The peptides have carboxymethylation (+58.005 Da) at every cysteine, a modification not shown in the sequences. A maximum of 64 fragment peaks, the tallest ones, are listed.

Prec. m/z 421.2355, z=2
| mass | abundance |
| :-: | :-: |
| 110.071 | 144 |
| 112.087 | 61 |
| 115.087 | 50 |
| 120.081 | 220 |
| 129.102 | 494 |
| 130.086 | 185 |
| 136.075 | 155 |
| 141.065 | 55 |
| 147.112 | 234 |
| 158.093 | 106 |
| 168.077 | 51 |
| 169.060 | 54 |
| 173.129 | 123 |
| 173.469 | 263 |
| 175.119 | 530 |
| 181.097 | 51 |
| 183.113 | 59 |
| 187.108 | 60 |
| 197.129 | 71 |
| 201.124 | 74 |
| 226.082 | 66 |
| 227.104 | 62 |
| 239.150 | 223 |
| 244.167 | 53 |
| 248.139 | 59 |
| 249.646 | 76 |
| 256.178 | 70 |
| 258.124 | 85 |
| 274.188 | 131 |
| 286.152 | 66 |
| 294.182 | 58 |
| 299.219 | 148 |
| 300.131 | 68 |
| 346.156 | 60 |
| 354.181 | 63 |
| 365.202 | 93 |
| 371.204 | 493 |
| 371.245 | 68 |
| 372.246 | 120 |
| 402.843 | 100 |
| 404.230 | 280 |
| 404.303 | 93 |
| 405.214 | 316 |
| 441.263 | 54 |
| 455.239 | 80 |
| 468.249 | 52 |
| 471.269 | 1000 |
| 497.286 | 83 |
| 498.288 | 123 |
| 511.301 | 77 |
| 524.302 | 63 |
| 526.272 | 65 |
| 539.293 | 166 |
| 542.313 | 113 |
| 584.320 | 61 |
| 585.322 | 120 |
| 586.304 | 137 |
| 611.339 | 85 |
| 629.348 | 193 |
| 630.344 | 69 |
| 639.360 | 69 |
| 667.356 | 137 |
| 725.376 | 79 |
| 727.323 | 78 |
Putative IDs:
1. VRDPAQR (0.95)
PTMs: none
Elemental formula: C34H60N14O11
Precursor mass error: -0.2 ppm
Bonds covered: 5 of 6
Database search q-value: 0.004
From protein: Serine/threonine-protein kinase PAK 4 (PAK4, O96013)
Residues: 554-560
Protein's organism: Homo sapiens
Measured neutral mass: 840.456 Da
Cleavage: one end was not made by the enzyme
Order not fixed by the main ion series: V1-R2
Fragment annotation: 112.087 [immonium R-NH3] | 158.093 [y1-NH3] | 175.119 [y1] | 239.150 [b2-NH3] | 256.178 [b2] | 286.152 [y2-NH3] | 354.181 [b3-NH3] | 371.204 [b3] | 468.249 [b4] | 471.269 [y4] | 511.301 [a5] | 539.293 [b5] | 586.304 [y5] | 639.360 [a6] | 667.356 [b6] | 725.376 [y6-NH3]

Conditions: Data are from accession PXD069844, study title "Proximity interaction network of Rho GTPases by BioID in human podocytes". Taxonomy: Homo sapiens. Experimental condition: material: immortalized podocytes, streptavidin pulldown; treatment: BioID bait Cdc42; genotype: wild type. Enzymatic digestion was performed using trypsin. The mass spectrometer used for acquisition was Orbitrap Fusion.